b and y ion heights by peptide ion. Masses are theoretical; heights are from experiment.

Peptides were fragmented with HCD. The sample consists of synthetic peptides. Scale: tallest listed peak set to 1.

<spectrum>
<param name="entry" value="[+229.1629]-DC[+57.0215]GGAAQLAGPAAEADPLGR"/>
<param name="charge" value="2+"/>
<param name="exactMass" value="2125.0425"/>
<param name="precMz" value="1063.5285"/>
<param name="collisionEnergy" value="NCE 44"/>
<mz>175.119 232.140 345.197 442.277 505.228 562.249 619.271 628.341 690.308 761.345 889.404 1002.488 1053.532 1073.525 1124.569 1130.546</mz>
<intensity>0.19 0.06 0.17 1.00 0.07 0.08 0.20 0.02 0.28 0.20 0.26 0.07 0.02 0.04 0.01 0.02</intensity>
<ion>"y1" "y2" "b1" "y4" "b2" "b3" "b4" "y6" "b5" "b6" "b7" "b8" "y11" "b9" "y12" "b10"</ion>
</spectrum>

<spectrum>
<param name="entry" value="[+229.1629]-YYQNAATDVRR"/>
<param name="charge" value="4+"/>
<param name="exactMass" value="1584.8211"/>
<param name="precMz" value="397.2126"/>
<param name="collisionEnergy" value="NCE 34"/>
<mz>175.119 215.648 273.161 323.685 359.204 394.722 430.288 451.744 515.773 545.315 556.297 684.355</mz>
<intensity>0.59 1.00 0.06 0.16 0.21 0.25 0.08 0.23 0.08 0.04 0.49 0.03</intensity>
<ion>"y1" "y3(2+)" "y4(2+)" "y5(2+)" "y6(2+)" "y7(2+)" "y3" "y8(2+)" "y9(2+)" "y4" "b2" "b3"</ion>
</spectrum>

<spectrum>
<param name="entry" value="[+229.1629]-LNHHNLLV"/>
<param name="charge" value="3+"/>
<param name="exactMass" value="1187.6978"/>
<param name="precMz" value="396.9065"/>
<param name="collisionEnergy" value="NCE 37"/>
<mz>118.086 231.170 297.682 343.254 366.211 366.711 423.233 423.733 457.297 458.297 479.775 594.356 595.356 731.415</mz>
<intensity>0.20 0.06 0.03 0.10 0.37 0.12 0.86 0.30 0.26 0.06 0.06 1.00 0.26 0.02</intensity>
<ion>"y1" "y2" "b3(2+)" "b1" "b4(2+)" "y6(2+)" "b5(2+)" "y7(2+)" "b2" "y4" "b6(2+)" "b3" "y5" "b4"</ion>
</spectrum>

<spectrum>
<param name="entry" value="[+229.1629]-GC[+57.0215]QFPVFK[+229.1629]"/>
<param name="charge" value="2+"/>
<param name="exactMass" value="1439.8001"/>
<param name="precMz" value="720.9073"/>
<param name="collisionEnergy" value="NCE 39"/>
<mz>287.192 360.236 376.276 447.222 523.344 575.281 622.413 719.465 722.349 819.402 866.534 918.471 994.592 1065.539 1154.623</mz>
<intensity>0.19 0.02 0.51 0.33 0.54 0.75 0.09 1.00 0.68 0.06 0.14 0.14 0.03 0.08 0.02</intensity>
<ion>"b1" "y4(2+)" "y1" "b2" "y2" "b3" "y3" "y4" "b4" "b5" "y5" "b6" "y6" "b7" "y7"</ion>
</spectrum>

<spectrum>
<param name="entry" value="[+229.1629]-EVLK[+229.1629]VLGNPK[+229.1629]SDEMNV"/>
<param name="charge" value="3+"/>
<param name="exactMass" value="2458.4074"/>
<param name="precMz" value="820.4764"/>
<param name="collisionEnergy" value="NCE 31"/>
<mz>232.129 359.213 363.170 458.281 464.815 514.349 570.891 574.795 599.402 656.424 883.579 928.623 945.032 984.608 1001.574 1027.692 1049.130 1051.108 1140.776 1148.582 1262.625 1319.646 1432.730 1531.799</mz>
<intensity>0.07 0.22 0.04 0.15 0.36 0.71 0.85 0.05 0.33 1.00 0.05 0.04 0.09 0.07 0.11 0.05 0.09 0.11 0.04 0.24 0.04 0.22 0.11 0.04</intensity>
<ion>"y2" "b1" "y3" "b2" "b4(2+)" "b5(2+)" "b6(2+)" "y8(2+)" "b7(2+)" "b8(2+)" "b10(2+)" "b4" "y13(2+)" "b12(2+)" "y14(2+)" "b5" "b13(2+)" "y15(2+)" "b6" "y8" "y9" "y10" "y11" "y12"</ion>
</spectrum>

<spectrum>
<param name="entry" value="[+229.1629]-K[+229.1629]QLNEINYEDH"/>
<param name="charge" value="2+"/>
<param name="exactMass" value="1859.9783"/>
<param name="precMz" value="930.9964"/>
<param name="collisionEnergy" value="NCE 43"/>
<mz>156.077 271.104 400.146 536.332 563.210 587.428 592.874 649.895 715.487 828.571 942.614 1071.656 1298.783</mz>
<intensity>1.00 0.35 0.05 0.54 0.03 0.32 0.10 0.15 0.15 0.06 0.20 0.20 0.05</intensity>
<ion>"y1" "y2" "y3" "b5(2+)" "y4" "b1" "b6(2+)" "b7(2+)" "b2" "b3" "b4" "b5" "b7"</ion>
</spectrum>